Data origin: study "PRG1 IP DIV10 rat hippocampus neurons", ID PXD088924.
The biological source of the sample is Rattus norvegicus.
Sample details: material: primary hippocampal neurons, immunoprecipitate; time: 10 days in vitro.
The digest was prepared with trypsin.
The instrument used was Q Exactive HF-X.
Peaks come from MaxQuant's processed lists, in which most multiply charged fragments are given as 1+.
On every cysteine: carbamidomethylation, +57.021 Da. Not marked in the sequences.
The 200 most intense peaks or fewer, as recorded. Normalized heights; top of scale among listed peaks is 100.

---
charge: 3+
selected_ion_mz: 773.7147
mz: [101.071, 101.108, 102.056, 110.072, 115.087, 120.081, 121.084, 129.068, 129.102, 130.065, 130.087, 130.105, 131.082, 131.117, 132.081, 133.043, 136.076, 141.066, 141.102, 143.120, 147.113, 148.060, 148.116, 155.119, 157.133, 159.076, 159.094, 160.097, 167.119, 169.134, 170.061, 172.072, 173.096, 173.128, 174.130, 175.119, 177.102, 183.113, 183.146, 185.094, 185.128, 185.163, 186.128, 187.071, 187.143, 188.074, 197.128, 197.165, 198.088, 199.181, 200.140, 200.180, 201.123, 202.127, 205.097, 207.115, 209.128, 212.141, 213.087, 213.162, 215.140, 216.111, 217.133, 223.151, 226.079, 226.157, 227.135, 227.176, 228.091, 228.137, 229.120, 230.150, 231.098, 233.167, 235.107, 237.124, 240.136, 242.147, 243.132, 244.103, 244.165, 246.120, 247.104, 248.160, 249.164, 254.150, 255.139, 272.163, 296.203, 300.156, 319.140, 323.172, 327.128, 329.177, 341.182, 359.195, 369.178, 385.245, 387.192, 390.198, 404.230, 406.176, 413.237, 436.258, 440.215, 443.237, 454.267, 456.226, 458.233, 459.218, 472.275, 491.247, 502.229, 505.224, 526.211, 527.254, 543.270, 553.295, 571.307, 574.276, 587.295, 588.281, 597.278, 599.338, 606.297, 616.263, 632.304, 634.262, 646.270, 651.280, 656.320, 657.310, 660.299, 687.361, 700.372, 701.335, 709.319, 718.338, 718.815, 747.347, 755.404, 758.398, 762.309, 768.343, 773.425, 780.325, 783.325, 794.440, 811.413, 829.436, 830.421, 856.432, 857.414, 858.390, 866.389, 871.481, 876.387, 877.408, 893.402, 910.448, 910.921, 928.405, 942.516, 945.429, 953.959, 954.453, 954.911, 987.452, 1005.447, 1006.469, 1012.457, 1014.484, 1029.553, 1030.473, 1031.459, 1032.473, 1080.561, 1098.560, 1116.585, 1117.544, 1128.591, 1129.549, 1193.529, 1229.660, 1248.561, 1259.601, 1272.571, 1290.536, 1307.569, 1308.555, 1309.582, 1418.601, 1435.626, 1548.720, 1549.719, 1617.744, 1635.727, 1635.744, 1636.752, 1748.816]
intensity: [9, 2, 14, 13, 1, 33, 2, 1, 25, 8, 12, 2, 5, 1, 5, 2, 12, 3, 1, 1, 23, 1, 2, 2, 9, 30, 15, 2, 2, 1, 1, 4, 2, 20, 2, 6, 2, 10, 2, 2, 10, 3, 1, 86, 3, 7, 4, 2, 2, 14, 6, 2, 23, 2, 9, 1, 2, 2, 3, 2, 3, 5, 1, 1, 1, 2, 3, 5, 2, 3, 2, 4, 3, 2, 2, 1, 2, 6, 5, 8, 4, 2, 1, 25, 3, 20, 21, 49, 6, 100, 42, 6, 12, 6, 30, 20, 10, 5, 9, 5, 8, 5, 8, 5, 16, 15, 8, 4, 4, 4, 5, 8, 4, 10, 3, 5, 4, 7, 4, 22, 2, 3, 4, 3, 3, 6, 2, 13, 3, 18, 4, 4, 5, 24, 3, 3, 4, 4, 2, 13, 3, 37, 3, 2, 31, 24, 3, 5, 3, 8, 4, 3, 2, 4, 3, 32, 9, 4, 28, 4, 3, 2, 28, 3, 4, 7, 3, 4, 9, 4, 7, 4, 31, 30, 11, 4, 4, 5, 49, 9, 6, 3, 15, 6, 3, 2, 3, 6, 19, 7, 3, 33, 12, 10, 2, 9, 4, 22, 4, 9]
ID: DALLSALSIQNYHLECNETK
Reliability: 99%
Modifications: only the fixed ones | Theoretical neutral mass: 2318.1213 Da | Precursor mass error: +0.4 ppm | Explained intensity: 48% | Cleavages seen: 17 of 19
Interpreted peaks: b(3) 300.156, b(2) 187.071, a(3) 272.163, y(11)-NH3 1418.601, y(8) 1030.473, a(2) 159.076, y(7) 893.402, y(1)-H2O 129.102, y(2) 248.160, y(6) 780.325, internal LS 201.123, y(1) 147.113, y(13) 1635.744, y(3)-H2O 359.195, internal LS-CO 173.128, y(10) 1307.569, y(5) 651.280, y(9) 1193.529, imm. E 102.056, internal LL-CO 199.181, imm. H 110.072, y(11) 1435.626, imm. Y 136.076, y(1)-NH3 130.087, internal AL 185.128, internal LS-H2O 183.113, y(12) 1548.720, imm. Q 101.071, y(14) 1748.816, y(7)-NH3 876.387, internal AL-CO 157.133, y(13)-H2O 1617.744, b(4) 413.237, y(4) 491.247, y(8)-H2O 1012.457, b(6)-H2O 553.295, y(16)++ 13C 954.453, b(2) 13C 188.074, y(10)-NH3 1290.536, a(4) 385.245, internal LE 243.132, internal LL 227.176, y(2)-H2O 230.150, y(16)++ 953.959, y(15)++ 910.448, y(11)-H2O++ 709.319, b(6) 571.307, y(13) 13C 1636.752, internal ET-H2O 213.087, internal LE-CO 215.140, y(16)-NH3++ 945.429, y(2) 13C 249.164, internal ET 231.098, y(6)-H2O 762.309, y(12) 13C 1549.719, imm. C(cam) 133.043, imm. K 101.108, internal LS-CO 13C 174.130, y(1)-H2O 13C 130.105, internal LS 13C 202.127, y(1) 13C 148.116, y(4)-H2O++ 237.124